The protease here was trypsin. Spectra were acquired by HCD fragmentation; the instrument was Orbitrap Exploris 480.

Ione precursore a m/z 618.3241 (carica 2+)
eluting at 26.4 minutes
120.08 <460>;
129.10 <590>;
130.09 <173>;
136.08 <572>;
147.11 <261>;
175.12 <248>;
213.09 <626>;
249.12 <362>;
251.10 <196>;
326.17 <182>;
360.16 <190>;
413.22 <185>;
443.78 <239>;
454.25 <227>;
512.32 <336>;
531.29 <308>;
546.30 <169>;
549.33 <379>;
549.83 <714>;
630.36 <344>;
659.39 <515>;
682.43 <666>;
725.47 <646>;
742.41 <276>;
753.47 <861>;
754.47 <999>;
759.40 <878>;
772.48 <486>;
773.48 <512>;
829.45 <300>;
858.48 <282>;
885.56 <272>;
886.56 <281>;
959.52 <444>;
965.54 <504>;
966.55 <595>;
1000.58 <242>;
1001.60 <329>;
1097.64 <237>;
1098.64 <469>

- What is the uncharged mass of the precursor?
  By the relation M = (m/z − 1.00728) × 2, M is 1234.634 Da.

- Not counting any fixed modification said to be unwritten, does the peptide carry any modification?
  Modifications to report: none.

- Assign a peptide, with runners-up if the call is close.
  1) EFTVEVNEIR: near certain

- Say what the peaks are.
  759.40 (y6+), 120.08 (F immonium), 959.52 (y8+), 249.12 (a2+), 630.36 (y5+), 531.29 (y4+), 858.48 (y7+), 175.12 (y1+), 360.16 (b3-H2O+)
Probable co-eluting peptide: RLIELGAPDIIIRNEK [z=3] - 147.11 (y1+), 512.32 (b4+), 546.30 (y4+), 659.39 (y5+), 753.47 (b7+), 772.48 (y6+), 885.56 (y7+), 965.54 (b9+), 1000.58 (y8+), 1097.64 (y9+)